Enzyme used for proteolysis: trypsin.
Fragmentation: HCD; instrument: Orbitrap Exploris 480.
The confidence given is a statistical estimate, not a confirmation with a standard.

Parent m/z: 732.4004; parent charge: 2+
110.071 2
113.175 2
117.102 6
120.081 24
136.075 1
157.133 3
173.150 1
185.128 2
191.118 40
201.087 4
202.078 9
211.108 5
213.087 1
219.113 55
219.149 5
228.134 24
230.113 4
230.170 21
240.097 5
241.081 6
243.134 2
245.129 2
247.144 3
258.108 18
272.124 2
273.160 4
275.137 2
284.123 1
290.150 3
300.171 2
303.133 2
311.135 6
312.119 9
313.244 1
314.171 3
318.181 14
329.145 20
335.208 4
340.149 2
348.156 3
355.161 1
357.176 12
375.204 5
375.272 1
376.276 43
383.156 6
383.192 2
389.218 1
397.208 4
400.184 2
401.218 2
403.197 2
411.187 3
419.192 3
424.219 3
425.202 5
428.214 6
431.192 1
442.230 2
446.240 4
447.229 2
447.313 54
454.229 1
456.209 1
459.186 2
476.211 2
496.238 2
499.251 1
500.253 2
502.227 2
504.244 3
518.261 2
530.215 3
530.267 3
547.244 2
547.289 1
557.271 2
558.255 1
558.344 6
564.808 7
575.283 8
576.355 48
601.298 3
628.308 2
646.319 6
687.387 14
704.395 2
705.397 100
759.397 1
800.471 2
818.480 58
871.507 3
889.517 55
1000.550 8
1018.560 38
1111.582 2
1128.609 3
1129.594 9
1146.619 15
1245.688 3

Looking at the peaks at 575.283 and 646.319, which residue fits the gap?
The gap comes to 71.036. The residue that fits is alanine (A), residue mass 71.037.

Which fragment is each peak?
705.397 = y4; 818.480 = y5; 219.113 = b2; 889.517 = y6; 447.313 = y2; 576.355 = y3; 376.276 = y1; 191.118 = a2; 1018.560 = y7; 228.134 = internal-VQ; 120.081 = Imm-F; 230.170 = tag ion; 329.145 = internal-QEA; 258.108 = internal-QE; 1146.619 = y8; 318.181 = b3; 687.387 = y4-H2O; 357.176 = internal-VQE; 1129.594 = y8-NH3; 575.283 = b5; 1000.550 = y7-H2O; 564.808 = y8-H2O 2+; 428.214 = internal-VQEA; 311.135 = internal-QEA-H2O; 558.344 = y3-H2O; 646.319 = b6; 240.097 = internal-QE-H2O; 219.149 = internal-FV-CO; 375.204 = internal-FVQ; 446.240 = b4; 201.087 = internal-EA; 230.113 = internal-QE-CO; 1245.688 = y9; 247.144 = internal-FV; 1128.609 = y8-H2O; 157.133 = internal-AI-CO; 871.507 = y6-H2O; 314.171 = internal-EAI; 504.244 = internal-FVQE; 442.230 = internal-QEAI; 243.134 = internal-IE; 557.271 = b5-H2O; 185.128 = internal-AI; 800.471 = y5-H2O; 628.308 = b6-H2O; 300.171 = b3-H2O; 558.255 = b5-NH3; 547.289 = a5; 759.397 = b7

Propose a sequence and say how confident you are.
- AFVQEAIEEAK(+229.16) - secure, 99%

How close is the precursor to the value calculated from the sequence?
Calc. m/z 732.4008, error -0.5 ppm.

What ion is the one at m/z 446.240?
Ion b4 is the peak at m/z 446.240: the first 4 residues (AFVQ), charge 1+.